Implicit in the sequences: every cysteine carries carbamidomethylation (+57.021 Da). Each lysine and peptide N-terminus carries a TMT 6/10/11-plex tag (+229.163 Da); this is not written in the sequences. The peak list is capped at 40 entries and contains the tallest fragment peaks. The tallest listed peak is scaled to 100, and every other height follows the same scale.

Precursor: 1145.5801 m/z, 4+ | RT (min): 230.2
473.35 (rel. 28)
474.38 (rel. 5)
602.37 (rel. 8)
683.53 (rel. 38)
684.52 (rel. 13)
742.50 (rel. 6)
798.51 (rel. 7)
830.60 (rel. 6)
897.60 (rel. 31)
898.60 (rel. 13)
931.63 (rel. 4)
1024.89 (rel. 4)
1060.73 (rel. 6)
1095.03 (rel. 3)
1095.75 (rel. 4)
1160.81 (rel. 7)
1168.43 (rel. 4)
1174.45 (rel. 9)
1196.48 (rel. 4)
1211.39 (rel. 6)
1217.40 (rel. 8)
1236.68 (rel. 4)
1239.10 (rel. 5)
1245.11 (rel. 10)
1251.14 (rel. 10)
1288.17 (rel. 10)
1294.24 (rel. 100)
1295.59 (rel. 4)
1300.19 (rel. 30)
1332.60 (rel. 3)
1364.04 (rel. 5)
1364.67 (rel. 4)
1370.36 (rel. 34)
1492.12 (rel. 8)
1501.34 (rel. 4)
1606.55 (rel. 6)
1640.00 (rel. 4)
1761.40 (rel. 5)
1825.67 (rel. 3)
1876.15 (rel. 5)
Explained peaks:
y(2): 473.35
y(4): 683.53
y(5): 830.60
y(6): 931.63
y(7): 1060.73
y(14)++: 1024.89
y(20)++: 1370.36
y(31)+++: 1294.24
b(4): 602.37
b(6): 798.51
b(7): 897.60
b(10): 1236.68
b(19)++: 1095.03
y(2) isotope: 474.38
y(4) isotope: 684.52
b(7) isotope: 898.60
Match: ETAAPVVPELSSDIDSSNFDDIEDDKGDVETFPIPK, 90%
Modified residues: only the fixed ones; Theoretical neutral mass: 4578.2997 Da; Error: -1.8 ppm; Bond coverage: 13 of 35; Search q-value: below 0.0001; Organism: Rattus norvegicus; Measured neutral mass: 4578.291 Da

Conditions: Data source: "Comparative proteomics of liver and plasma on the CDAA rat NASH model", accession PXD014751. The analysed material came from Rattus norvegicus. Sample conditions: strain: Han Wistar (RjHan:WI); time: 12 weeks on diet; diet: CDAA and CSAA animals mixed in one TMT plex. Digestion: trypsin. These are CID spectra acquired on Orbitrap Fusion Lumos. Fragment masses are of low resolution, good to about 0.5 m/z.